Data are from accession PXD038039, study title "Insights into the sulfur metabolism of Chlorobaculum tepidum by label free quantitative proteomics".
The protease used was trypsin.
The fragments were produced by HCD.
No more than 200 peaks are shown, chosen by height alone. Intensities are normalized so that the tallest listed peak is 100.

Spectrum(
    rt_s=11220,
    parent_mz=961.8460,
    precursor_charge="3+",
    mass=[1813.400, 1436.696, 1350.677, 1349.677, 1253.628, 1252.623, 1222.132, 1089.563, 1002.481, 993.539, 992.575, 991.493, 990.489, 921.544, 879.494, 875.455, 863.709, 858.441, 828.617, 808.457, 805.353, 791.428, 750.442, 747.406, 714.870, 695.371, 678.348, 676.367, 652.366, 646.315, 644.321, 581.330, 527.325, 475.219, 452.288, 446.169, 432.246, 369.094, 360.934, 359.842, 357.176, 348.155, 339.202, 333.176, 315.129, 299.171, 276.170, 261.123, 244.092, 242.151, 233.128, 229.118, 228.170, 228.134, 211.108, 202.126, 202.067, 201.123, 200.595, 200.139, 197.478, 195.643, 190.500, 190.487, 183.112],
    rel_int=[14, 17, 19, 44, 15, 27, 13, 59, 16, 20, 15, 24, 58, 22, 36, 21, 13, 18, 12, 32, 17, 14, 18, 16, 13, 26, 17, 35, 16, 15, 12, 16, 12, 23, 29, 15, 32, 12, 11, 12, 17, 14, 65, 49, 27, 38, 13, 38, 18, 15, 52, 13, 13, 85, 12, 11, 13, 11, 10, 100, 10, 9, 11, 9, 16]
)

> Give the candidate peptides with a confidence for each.
NIAPLQIENLILDSPYVDQAMIVGEK
Confidence: 0.99

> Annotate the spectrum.
200.139 → a2
201.123 → int LD-CO
211.108 → b2-NH3
228.134 → b2
229.118 → int LD
233.128 → int PY-CO
242.151 → int LQ
244.092 → int EN
261.123 → int PY
299.171 → b3
315.129 → int DQA
333.176 → y3
339.202 → int PLQ
348.155 → int SPY
357.176 → int IEN
432.246 → y4
446.169 → int DQAM
452.288 → int PLQI
475.219 → int PYVD
527.325 → y5-H2O
581.330 → int PLQIE
676.367 → y6
695.371 → int PLQIEN
747.406 → y7
750.442 → b7
858.441 → y8-NH3
875.455 → y8
879.494 → b8
990.489 → y9
991.493 → y9 iso1
993.539 → b9
1089.563 → y10
1252.623 → y11
1253.628 → y11 iso1
1349.677 → y12
1350.677 → y12 iso1
1436.696 → y13

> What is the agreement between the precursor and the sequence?
The theoretical value, m/z 961.8439, yields a relative error of +2.2 ppm.

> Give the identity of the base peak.
m/z 200.139 = a2; the first 2 residues (NI), charge 1+, minus CO.

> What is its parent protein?
Long-chain-fatty-acid--CoA ligase, putative (CT1156, Q8KD98), residues 515 to 540.

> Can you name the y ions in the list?
y3, y4, y6, y7, y8, y9, y10, y11, y12 and y13.